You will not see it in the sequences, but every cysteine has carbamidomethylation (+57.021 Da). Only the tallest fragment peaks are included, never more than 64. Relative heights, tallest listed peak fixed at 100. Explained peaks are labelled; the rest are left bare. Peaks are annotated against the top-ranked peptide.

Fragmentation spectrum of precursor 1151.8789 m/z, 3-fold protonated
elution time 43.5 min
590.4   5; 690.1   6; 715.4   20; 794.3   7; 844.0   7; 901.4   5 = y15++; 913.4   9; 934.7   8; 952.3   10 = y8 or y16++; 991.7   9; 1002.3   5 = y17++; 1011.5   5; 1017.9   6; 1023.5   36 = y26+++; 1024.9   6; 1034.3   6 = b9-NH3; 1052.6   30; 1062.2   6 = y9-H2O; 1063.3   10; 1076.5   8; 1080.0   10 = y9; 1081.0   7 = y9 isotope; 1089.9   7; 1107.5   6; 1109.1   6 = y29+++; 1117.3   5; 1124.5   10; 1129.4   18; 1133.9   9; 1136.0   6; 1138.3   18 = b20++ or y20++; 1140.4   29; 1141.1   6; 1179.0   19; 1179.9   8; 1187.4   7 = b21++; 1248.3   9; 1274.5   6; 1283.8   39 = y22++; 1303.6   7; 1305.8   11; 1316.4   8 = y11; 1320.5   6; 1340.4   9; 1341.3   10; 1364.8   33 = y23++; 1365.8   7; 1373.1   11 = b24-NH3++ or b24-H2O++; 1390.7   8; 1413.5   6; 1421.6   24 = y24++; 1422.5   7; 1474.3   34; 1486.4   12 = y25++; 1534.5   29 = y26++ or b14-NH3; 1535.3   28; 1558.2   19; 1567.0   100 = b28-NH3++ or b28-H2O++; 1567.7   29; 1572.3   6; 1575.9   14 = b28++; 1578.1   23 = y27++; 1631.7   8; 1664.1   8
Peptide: QGISPELYYQITGTTEKDLHVQMESDADER, confident
PTMs: none
Chemical formula: C147H229N39O55S
Calculated monoisotopic mass: 3452.6042 Da
Precursor mass error: +3.1 ppm
Intensity explained: 46%
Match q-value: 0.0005
Organism: Trichococcus patagoniensis
Order not shown by the fragments: G2-I3, Y9-G13, E16-L19, H20-V21, Q22-D28, E29-R30

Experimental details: The sample originates from Trichococcus patagoniensis. Conditions of this sample: strain: DSM 18806T; material: cells; treatment: growth at 30 °C; extract: French press lysate, in-gel tryptic digest; fraction: gel slice b. The protein sample was treated with trypsin for digestion. Spectra from LTQ Orbitrap, fragmentation method CID. The fragment scans are low resolution (about ±0.5 m/z).